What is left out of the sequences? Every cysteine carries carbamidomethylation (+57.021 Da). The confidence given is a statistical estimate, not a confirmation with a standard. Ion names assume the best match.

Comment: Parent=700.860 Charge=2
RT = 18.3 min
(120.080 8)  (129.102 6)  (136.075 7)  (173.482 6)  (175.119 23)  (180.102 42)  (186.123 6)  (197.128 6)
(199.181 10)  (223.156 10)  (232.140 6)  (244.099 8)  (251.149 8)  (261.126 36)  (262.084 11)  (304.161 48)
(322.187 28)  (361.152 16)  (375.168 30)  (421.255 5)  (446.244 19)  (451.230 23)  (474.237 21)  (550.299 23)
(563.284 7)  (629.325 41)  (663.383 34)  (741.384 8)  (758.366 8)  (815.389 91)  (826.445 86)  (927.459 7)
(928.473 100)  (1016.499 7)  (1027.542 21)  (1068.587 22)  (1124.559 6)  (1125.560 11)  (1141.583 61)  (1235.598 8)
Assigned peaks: 175.12 y1; 322.19 y2; 451.23 y3; 550.30 y4; 663.38 y5; 826.45 y6; 1068.59 y7; 120.08 imm. F; 136.08 imm. Y
Call: GSSTK[GG]YLVEFR
Confidence: almost certain, 99%
PTMs: a diglycine remnant of ubiquitin on K5; Formula: C62H97N17O20; Explained intensity: 27%; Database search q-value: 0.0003; Measured neutral mass: 1399.705 Da; Residues whose order the peaks leave open: G1-T4

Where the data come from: In terms of species, the sample is from Mus musculus. Recorded for this sample: material: liver tissue; health: tumour-adjacent tissue. Proteolytic enzyme: trypsin. Spectra were recorded on Orbitrap Fusion using HCD fragmentation.